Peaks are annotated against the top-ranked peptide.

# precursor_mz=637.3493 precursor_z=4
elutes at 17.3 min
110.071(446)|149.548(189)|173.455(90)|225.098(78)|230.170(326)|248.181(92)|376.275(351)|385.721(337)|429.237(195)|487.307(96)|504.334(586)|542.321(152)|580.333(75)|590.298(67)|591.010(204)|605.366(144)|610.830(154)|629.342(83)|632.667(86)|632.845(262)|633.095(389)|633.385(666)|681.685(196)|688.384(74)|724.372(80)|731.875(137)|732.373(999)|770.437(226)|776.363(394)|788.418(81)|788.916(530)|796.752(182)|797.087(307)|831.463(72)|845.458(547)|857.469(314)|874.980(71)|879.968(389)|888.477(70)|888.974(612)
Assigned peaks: 376.275 is y1 +K[TMT6plex] | 504.334 is y2 +Q | 770.437 is y4 +HE | 385.721 is y4 2+ | 857.469 is y5 +S | 429.237 is y5 2+ | 542.321 is y7 2+ +LL | 591.010 is y11 3+ | 590.298 is b4 | 776.363 is b6 +AD | 610.830 is b8 2+ +SK[TMT6plex] | 732.373 is b10 2+ +QD | 788.916 is b11 2+ +L | 845.458 is b12 2+ +L | 888.974 is b13 2+ +S | 681.685 is b15 3+ +HE | 724.372 is b16 3+ +Q | 487.307 is y2-NH3 | 879.968 is b13-H2O 2+ | 632.845 is p-H2O 4+ | 633.095 is p-NH3 4+ | 225.098 is SH internal | 688.384 is DSK[TMT6plex]Q internal | 110.071 is immonium H | 230.170 is intact tag
Call: [TMT6plex]-SGQ[Deamidated]SADSK[TMT6plex]QDLLSHEQK[TMT6plex], probable, 95%
Calculated mass: 2545.3592 Da; Precursor error: +3.5 ppm; Matched intensity: 77%; Backbone bonds with an ion: 9 of 16; From protein: Semenogelin-2 (SEMG2, Q02383); Taxon: Homo sapiens; Neutral mass: 2545.368 Da

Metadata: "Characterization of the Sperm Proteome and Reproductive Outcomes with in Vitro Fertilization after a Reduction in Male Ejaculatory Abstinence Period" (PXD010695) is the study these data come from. This sample is of Homo sapiens origin. Proteolysis was carried out with trypsin. Instrument used: Orbitrap Fusion. Fragmentation used: HCD.